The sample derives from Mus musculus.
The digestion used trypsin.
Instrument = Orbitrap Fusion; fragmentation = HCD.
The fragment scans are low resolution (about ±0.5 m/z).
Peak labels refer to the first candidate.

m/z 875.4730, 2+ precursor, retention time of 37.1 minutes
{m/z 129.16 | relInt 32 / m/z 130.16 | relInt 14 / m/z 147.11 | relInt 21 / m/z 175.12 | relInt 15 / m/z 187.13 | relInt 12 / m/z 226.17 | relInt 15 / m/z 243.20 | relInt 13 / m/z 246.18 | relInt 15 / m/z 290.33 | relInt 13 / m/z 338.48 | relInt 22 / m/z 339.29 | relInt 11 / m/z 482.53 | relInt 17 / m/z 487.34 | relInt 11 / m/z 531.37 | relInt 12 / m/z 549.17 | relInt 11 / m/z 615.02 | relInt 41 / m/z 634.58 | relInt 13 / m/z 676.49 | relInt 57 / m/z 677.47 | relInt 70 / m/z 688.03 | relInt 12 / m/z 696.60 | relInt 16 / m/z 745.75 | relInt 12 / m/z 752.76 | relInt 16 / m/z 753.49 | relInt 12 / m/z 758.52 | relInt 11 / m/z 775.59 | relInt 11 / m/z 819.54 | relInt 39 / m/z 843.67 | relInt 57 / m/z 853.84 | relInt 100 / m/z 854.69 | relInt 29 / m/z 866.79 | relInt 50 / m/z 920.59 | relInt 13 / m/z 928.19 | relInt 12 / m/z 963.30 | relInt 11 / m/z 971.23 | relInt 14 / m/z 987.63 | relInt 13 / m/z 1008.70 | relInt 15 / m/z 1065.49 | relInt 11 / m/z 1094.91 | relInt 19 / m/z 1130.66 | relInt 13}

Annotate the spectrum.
[(147.11, "y1 +K"), (246.18, "y2 +V"), (758.52, "y7"), (987.63, "y9 +KT"), (243.20, "b2 +NK"), (487.34, "b4 +ED"), (696.60, "b12^2"), (129.16, "y1-18"), (226.17, "b2-17"), (866.79, "parent-18^2")]

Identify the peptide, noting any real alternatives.
1. NKEDFEKTLSQAIVK, probability 99%

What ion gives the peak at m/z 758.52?
The signal at m/z 758.52 is annotated y7: the last 7 residues (LSQAIVK), charge 1+.

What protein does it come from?
U2 snRNP-associated SURP motif-containing protein (U2surp, Q6NV83), residues 404 to 418.

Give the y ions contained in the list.
y1, y2, y7 and y9.